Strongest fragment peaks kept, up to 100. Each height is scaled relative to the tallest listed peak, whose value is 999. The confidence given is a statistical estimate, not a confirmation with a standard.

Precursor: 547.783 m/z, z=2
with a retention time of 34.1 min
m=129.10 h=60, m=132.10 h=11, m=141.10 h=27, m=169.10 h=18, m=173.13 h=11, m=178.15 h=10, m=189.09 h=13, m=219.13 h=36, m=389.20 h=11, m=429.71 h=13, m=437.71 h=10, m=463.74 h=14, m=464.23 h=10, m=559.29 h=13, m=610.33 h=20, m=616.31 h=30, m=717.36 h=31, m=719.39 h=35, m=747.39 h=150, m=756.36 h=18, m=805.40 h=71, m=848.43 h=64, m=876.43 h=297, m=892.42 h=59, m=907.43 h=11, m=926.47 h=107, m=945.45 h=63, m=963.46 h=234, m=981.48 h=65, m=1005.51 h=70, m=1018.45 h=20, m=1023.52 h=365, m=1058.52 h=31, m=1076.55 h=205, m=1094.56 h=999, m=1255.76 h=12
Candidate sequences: {"APGIRDHESL": "99%"}
Modifications: none; Formula: C46H75N15O16; Theoretical neutral mass: 1093.5516 Da; Matched intensity: 79%; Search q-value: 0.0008; From protein: Hepatoma-derived growth factor (HDGF, P51858); Protein's organism: Homo sapiens; Measured neutral mass: 1093.551 Da; Residues the ladder does not order: G3-I4, R5-D6
Ion assignments: 132.10: y1 | 219.13: y2 | 756.36: y6 | 926.47: y8 | 463.74: y8²⁺ | 1023.52: y9 | 169.10: b2 | 610.33: b6 | 747.39: b7 | 876.43: b8 | 963.46: b9 | 1005.51: y9-H2O | 429.71: b8-H2O²⁺ | 945.45: b9-H2O | 141.10: a2 | 719.39: a7 | 848.43: a8 | 1094.56: parent

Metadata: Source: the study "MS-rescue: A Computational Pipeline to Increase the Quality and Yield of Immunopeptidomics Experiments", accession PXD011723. Organism: Homo sapiens. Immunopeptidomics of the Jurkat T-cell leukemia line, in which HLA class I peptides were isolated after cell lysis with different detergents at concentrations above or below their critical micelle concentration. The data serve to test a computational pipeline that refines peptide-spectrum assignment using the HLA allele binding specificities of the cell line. The peptides went into the measurement without being digested by a protease. The measurements were made on Orbitrap Fusion Lumos.